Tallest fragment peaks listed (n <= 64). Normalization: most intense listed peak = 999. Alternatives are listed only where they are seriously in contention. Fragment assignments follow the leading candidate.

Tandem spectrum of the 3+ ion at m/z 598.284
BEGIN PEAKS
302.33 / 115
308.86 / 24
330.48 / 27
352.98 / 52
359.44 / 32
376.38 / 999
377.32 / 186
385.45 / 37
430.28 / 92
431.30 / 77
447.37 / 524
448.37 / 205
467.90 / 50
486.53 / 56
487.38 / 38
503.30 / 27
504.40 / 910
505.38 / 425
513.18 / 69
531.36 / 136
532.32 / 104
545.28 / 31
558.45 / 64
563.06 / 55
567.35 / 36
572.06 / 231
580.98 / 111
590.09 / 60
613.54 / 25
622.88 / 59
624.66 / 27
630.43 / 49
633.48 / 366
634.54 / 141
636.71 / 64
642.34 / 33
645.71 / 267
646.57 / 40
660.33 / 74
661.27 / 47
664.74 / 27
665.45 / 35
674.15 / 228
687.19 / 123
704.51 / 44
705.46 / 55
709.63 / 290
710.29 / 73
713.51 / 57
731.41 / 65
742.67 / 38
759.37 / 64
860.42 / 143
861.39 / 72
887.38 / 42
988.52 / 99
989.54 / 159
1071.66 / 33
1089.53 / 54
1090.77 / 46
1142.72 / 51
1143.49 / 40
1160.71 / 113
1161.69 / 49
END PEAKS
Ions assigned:
  376.38 y(1)+ +K[TMT6plex]
  447.37 y(2)+ +A
  504.40 y(3)+ +G
  633.48 y(4)+ +E
  704.51 y(5)+ +A
  567.35 y(10)++
  531.36 b(6)+
  660.33 b(7)+ +E
  731.41 b(8)+ +A
  860.42 b(9)+ +E
  988.52 b(11)+ +GA
  1089.53 b(12)+ +T
  545.28 b(12)++
  1160.71 b(13)+ +A
  580.98 b(13)++
  645.71 b(14)++ +E
  674.15 b(15)++ +G
  709.63 b(16)++ +A
  642.34 b(7)-H2O+
  572.06 b(13)-H2O++
  503.30 a(6)+
  377.32 y(1)+ iso1
  448.37 y(2)+ iso1
  634.54 y(4)+ iso1
  861.39 b(9)+ iso1
  1161.69 b(13)+ iso1
Rank 1: ESGEGAEAEGATAEGAK[TMT6plex] [high]
Matched intensity: 68%
Measured neutral mass: 1791.830 Da
Order not fixed by the main ion series: E1-A6, G10-A11

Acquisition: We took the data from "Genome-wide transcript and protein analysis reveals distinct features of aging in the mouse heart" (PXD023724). The sample derives from Mus musculus. Experimental condition: strain: Diversity Outbred; material: heart; mixed in run: 10 mice of ages 6, 12 and 18 months, both sexes. The digesting enzyme was trypsin. MS2 spectra: CID, acquired on Orbitrap Fusion. The fragment scans are low resolution (about ±0.5 m/z).